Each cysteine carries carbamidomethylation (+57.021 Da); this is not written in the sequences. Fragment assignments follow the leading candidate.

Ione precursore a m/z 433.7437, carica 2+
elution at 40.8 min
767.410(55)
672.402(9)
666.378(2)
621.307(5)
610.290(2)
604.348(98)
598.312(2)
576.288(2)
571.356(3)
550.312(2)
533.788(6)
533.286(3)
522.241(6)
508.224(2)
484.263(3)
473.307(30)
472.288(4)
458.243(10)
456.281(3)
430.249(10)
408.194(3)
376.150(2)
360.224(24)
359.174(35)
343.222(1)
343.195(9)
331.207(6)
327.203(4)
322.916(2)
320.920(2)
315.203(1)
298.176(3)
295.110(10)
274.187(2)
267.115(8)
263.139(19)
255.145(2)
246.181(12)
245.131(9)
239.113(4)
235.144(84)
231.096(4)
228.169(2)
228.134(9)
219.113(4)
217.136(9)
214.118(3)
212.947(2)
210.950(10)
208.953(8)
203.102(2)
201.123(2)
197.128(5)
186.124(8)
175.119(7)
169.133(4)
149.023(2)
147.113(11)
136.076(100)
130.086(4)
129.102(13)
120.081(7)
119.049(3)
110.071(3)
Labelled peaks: 129.102 y1-H2O; 130.086 y1-NH3; 136.076 Y immonium; 147.113 y1; 186.124 int(NV-CO); 214.118 int(NV); 228.134 int(LN); 228.169 y2-H2O; 235.144 a2; 245.131 b2-H2O; 246.181 y2; 263.139 b2; 267.115 int(YM-CO); 295.110 int(YM); 327.203 int(LNV); 343.195 y3-NH3; 359.174 int(MLN); 360.224 y3; 408.194 int(YML); 456.281 y4-NH3; 458.243 int(MLNV); 473.307 y4; 522.241 int(YMLN); 604.348 y5; 621.307 b5; 767.410 y6
Plausible peptides:
1) VYMLNVK	0.99
Elemental formula: C40H67N9O10S | Monoisotopic mass: 865.4732 Da | Explained intensity: 79% | Order taken from the database: none

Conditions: The sample is from Homo sapiens. Precursors were fragmented using HCD.